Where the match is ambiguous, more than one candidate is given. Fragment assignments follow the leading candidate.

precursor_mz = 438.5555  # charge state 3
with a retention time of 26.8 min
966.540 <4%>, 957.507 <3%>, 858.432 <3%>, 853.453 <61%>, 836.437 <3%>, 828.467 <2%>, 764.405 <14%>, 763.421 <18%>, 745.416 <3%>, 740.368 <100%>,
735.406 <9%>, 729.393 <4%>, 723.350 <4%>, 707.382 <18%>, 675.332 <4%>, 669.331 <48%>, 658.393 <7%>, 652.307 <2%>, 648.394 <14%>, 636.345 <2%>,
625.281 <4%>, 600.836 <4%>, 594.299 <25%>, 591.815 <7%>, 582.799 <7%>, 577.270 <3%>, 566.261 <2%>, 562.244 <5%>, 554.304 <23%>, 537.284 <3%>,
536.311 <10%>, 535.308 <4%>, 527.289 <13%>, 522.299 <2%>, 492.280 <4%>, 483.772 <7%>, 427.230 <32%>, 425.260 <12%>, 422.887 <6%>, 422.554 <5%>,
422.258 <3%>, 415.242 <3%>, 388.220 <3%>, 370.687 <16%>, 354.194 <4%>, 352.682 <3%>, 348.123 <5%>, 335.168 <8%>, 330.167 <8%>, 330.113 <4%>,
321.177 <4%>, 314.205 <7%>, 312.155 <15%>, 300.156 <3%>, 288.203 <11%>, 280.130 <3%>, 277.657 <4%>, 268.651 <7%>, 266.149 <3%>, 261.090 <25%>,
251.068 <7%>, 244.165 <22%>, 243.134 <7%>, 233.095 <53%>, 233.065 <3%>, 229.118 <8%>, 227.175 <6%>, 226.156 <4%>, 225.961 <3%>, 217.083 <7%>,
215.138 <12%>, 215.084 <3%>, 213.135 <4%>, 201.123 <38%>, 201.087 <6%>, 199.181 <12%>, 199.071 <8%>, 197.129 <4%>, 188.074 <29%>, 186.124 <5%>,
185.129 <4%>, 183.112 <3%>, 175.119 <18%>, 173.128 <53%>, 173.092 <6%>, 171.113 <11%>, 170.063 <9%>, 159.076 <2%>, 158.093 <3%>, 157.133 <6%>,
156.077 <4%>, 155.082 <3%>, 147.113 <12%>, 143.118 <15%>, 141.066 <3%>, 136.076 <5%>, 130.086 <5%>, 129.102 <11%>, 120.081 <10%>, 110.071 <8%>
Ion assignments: 175.119 is y1 +R | 288.203 is y2 +I | 425.260 is y3 +H | 213.135 is y3^2+ | 554.304 is y4 +E | 277.657 is y4^2+ | 669.331 is y5 +D | 335.168 is y5^2+ | 740.368 is y6 +A | 370.687 is y6^2+ | 853.453 is y7 +L | 427.230 is y7^2+ | 966.540 is y8 +L | 483.772 is y8^2+ | 527.289 is y9^2+ +S | 591.815 is y10^2+ +E | 261.090 is b2 +ME | 348.123 is b3 +S | 158.093 is y1-17 | 268.651 is y4-18^2+ | 652.307 is y5-17 | 582.799 is y10-18^2+ | 330.113 is b3-18 | 233.095 is a2 | 157.133 is LA-28 internal | 173.128 is SL-28 internal | 183.112 is SL-18 internal | 185.129 is LA internal | 199.071 is ES-18 internal | 199.181 is LL-28 internal | 201.123 is SL internal | 217.083 is ES internal | 227.175 is LL internal | 300.156 is LAD internal | 312.155 is ESL-18 internal | 314.205 is SLL internal | 330.167 is ESL internal | 110.071 is immonium H
Candidates, best first:
#1 MESLLADEHIR, probability 99%
Molecular formula: C55H92N16O19S; Monoisotopic mass: 1312.6445 Da; Precursor error: +0.1 ppm; Explained intensity: 61%; Bonds covered: 10 of 10; Order taken from the database: none

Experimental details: The sample was taken from Scophthalmus maximus. Proteins were subjected to digestion with trypsin. The instrument in this experiment was Q Exactive HF; ions were fragmented by HCD.